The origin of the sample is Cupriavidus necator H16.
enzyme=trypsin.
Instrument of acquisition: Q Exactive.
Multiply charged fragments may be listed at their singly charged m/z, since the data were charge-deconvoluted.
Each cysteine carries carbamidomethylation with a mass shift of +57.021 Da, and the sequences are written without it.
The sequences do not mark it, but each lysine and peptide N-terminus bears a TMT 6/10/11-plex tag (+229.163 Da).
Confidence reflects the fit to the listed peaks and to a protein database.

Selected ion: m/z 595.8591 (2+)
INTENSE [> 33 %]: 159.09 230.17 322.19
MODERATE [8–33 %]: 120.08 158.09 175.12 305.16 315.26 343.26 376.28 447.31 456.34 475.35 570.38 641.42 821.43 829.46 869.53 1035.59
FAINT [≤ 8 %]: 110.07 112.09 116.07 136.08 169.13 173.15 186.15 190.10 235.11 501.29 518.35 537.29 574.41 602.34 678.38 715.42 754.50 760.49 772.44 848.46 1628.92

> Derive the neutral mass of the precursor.
The neutral mass is 1189.704 Da, from (m/z − 1.00728) × 2.

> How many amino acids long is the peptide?
The peptide has 8 residues.

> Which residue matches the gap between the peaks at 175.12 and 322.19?
It works out to 147.07, which fits phenylalanine (F) (residue mass 147.07).

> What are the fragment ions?
112.09,Imm-R-17
120.08,Imm-F
158.09,y1-17
175.12,y1
230.17,cleaved tag
305.16,y2-17
315.26,a1
322.19,y2
343.26,b1
456.34,b2
570.38,b3
641.42,b4
754.50,b5
848.46,y7
869.53,b6

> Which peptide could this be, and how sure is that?
1. LLNAIDFR - very high

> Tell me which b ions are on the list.
b1, b2, b3, b4, b5 and b6.